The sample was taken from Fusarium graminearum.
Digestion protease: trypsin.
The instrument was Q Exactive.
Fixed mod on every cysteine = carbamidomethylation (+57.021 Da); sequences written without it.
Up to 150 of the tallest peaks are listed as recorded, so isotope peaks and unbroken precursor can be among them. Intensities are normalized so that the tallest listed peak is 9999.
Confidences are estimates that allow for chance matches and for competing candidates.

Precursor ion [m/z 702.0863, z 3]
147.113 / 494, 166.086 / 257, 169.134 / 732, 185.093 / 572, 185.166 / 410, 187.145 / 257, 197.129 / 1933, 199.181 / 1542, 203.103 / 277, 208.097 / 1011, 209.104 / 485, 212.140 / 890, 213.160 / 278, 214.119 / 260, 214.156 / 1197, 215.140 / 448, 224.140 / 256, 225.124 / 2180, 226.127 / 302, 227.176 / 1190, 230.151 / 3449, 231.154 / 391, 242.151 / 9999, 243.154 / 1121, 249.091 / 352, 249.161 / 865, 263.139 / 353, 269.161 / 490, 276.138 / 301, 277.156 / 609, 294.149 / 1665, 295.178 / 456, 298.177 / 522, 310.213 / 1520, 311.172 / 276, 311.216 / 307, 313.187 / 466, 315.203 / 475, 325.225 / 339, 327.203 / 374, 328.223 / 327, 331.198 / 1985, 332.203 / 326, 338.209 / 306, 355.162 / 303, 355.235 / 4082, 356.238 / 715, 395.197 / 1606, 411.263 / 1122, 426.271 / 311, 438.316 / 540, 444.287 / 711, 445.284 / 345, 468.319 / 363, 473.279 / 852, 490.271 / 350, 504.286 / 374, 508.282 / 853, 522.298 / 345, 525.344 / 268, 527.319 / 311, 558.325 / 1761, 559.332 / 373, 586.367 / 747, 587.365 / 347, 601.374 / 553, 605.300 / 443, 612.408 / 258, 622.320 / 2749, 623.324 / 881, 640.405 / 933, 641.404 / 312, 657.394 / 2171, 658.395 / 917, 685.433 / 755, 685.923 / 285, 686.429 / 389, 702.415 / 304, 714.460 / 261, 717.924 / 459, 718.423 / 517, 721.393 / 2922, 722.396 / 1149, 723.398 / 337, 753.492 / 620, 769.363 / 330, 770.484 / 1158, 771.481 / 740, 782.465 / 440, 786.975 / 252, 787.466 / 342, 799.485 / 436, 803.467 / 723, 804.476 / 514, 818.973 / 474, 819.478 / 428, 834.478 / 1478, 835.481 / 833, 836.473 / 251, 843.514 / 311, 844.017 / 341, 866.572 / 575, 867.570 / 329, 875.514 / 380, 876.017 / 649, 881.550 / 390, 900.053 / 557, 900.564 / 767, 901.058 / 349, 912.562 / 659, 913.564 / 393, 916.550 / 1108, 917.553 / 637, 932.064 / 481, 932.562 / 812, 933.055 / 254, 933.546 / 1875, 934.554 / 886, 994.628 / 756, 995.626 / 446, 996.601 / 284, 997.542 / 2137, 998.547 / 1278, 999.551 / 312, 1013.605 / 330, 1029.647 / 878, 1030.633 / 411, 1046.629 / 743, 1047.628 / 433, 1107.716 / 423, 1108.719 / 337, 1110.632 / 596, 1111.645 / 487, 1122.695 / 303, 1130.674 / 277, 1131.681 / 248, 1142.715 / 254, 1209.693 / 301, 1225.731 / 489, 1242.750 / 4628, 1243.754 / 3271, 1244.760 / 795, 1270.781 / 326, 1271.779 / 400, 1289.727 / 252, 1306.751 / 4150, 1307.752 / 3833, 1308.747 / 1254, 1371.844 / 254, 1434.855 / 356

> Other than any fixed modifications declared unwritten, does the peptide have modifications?
Yes, it is modified: oxidation on M17.

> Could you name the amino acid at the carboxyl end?
Residue: lysine (K).

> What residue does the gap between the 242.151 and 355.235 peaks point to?
The gap is 113.084, which matches leucine or isoleucine (L/I), residue mass 113.084.

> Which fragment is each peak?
[(147.113, "y1"), (169.134, "internal PV-CO"), (185.093, "internal TT-H2O"), (185.166, "internal VI-CO"), (187.145, "internal IT-CO"), (197.129, "internal PV"), (199.181, "internal LI-CO"), (203.103, "internal TT"), (213.160, "internal VI"), (214.119, "internal VN"), (214.156, "a2"), (215.140, "internal IT"), (224.140, "b2-H2O"), (225.124, "b2-NH3"), (226.127, "b2-NH3 iso1"), (227.176, "internal LI"), (230.151, "y2-CH4SO"), (231.154, "y2-CH4SO iso1"), (242.151, "b2"), (243.154, "b2 iso1"), (249.091, "internal TM[Oxidation]"), (249.161, "internal IY-CO"), (276.138, "y2-H2O"), (277.156, "internal IY"), (294.149, "y2"), (310.213, "internal PVI"), (311.216, "internal PVI iso1"), (325.225, "internal KPV"), (327.203, "internal TKP"), (328.223, "internal LIT"), (331.198, "y3-CH4SO"), (332.203, "y3-CH4SO iso1"), (338.209, "b3-NH3"), (355.235, "b3"), (356.238, "b3 iso1"), (395.197, "y3"), (426.271, "internal TKPV"), (468.319, "b4"), (473.279, "internal PVIY"), (490.271, "y4-H2O"), (508.282, "y4"), (558.325, "y5-CH4SO"), (559.332, "y5-CH4SO iso1"), (605.300, "y5-NH3"), (622.320, "y5"), (623.324, "y5 iso1"), (657.394, "y6-CH4SO"), (658.395, "y6-CH4SO iso1"), (685.433, "internal PVIYLV"), (685.923, "y12-CH4SO^2"), (686.429, "y12-CH4SO^2 iso1"), (717.924, "y12^2"), (718.423, "y12^2 iso1"), (721.393, "y6"), (722.396, "y6 iso1"), (723.398, "y6 iso2"), (770.484, "y7-CH4SO"), (771.481, "y7-CH4SO iso1"), (786.975, "y14-CH4SO^2"), (818.973, "y14^2"), (819.478, "y14^2 iso1"), (834.478, "y7"), (835.481, "y7 iso1"), (843.514, "y15-CH4SO^2"), (844.017, "y15-CH4SO^2 iso1"), (875.514, "y15^2"), (876.017, "y15^2 iso1"), (900.053, "y16-CH4SO^2"), (932.064, "y16^2"), (932.562, "y16^2 iso1"), (933.546, "y8-CH4SO"), (934.554, "y8-CH4SO iso1"), (994.628, "b9"), (995.626, "b9 iso1"), (997.542, "y8"), (998.547, "y8 iso1"), (999.551, "y8 iso2"), (1046.629, "y9-CH4SO"), (1047.628, "y9-CH4SO iso1"), (1107.716, "b10"), (1108.719, "b10 iso1"), (1110.632, "y9"), (1111.645, "y9 iso1"), (1209.693, "y10"), (1242.750, "y11-CH4SO"), (1243.754, "y11-CH4SO iso1"), (1244.760, "y11-CH4SO iso2"), (1270.781, "b11"), (1271.779, "b11 iso1"), (1289.727, "y11-NH3"), (1306.751, "y11"), (1307.752, "y11 iso1"), (1308.747, "y11 iso2"), (1434.855, "y12")]

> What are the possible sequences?
IQLITTKPVIYLVNLTM[Oxidation]K [99%]

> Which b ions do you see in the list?
b2, b3, b4, b9, b10 and b11.